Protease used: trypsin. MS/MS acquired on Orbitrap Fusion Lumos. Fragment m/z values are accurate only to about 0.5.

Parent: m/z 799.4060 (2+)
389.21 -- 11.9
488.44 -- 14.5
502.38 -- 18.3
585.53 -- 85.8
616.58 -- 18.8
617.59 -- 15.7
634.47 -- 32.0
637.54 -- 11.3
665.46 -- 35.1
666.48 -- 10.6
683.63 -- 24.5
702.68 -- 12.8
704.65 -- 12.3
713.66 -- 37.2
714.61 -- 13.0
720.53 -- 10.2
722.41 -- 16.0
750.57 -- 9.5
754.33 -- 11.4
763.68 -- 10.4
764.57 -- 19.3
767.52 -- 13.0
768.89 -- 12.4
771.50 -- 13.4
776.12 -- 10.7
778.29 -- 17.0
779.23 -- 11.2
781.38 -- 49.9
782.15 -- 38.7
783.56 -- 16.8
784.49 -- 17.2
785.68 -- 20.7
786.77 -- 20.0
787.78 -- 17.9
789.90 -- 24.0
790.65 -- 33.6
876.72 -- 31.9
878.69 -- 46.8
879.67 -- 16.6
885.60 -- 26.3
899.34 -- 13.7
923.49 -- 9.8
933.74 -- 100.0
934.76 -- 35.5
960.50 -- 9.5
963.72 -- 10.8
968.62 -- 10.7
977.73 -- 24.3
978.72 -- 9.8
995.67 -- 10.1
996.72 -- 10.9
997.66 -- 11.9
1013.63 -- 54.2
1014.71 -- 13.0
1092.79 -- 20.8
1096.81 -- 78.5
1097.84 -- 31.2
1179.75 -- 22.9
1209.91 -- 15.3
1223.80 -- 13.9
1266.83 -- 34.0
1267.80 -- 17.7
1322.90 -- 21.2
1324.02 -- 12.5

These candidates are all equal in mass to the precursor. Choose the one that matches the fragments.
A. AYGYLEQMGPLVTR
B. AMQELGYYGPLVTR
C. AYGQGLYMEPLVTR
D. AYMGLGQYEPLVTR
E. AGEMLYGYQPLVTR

Answer: E

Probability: 99%
Fragment ions:
389.21	b4+
488.44	y4+
502.38	b5+
585.53	y5+
637.54	a6+
665.46	b6+
666.48	b6+ 13C
713.66	y6+
714.61	y6+ 13C
722.41	b7+
790.65	p-H2O++
876.72	y7+
885.60	b8+
933.74	y8+
934.76	y8+ 13C
995.67	b9-H2O+
1013.63	b9+
1014.71	b9+ 13C
1096.81	y9+
1097.84	y9+ 13C
1209.91	y10+
1223.80	b11+
1322.90	b12+ or y11-H2O+